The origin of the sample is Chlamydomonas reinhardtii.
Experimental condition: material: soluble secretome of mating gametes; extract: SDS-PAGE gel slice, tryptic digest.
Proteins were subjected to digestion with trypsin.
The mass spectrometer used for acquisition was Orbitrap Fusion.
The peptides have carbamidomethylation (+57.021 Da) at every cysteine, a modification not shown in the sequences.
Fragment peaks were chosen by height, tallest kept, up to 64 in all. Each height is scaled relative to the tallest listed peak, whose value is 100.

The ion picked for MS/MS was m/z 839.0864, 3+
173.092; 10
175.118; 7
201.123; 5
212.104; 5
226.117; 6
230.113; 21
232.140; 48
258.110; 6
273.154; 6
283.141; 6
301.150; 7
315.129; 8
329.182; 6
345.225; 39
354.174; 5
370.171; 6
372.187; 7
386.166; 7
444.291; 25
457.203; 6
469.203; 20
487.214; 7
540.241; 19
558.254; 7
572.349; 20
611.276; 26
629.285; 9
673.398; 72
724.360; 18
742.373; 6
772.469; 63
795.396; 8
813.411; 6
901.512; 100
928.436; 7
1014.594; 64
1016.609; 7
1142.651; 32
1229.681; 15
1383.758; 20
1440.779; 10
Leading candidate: TAGAADAALADM(ox)GPGSQLEVTQVIGR 0.99
Mods: oxidation on M12
Chemical formula: C104H175N31O39S
Precursor error: -0.4 ppm
Share of listed intensity explained: 97%
Backbone bonds with an ion: 23 of 25
Species: Chlamydomonas reinhardtii
Residues whose order the peaks leave open: T1-A2, P14-G15
Fragment matches: y1 = 175.118, y2 = 232.140, y3 = 345.225, y4 = 444.291, y5 = 572.349, y6 = 673.398, y7 = 772.469, y8 = 901.512, y9 = 1014.594, y10 = 1142.651, y11 = 1229.681, y13 = 1383.758, y14 = 1440.779, b2 = 173.092, b3 = 230.113, b4 = 301.150, b5 = 372.187, b6 = 487.214, b7 = 558.254, b8 = 629.285, b9 = 742.373, b10 = 813.411, b11 = 928.436, b3-H2O = 212.104, b4-H2O = 283.141, b5-H2O = 354.174, b6-H2O = 469.203, b7-H2O = 540.241, b8-H2O = 611.276, b9-H2O = 724.360, b10-H2O = 795.396, a4 = 273.154, internal-VT = 201.123, internal-AAD = 258.110, internal-GAAD = 315.129, internal-SQL = 329.182, internal-PGSQ = 370.171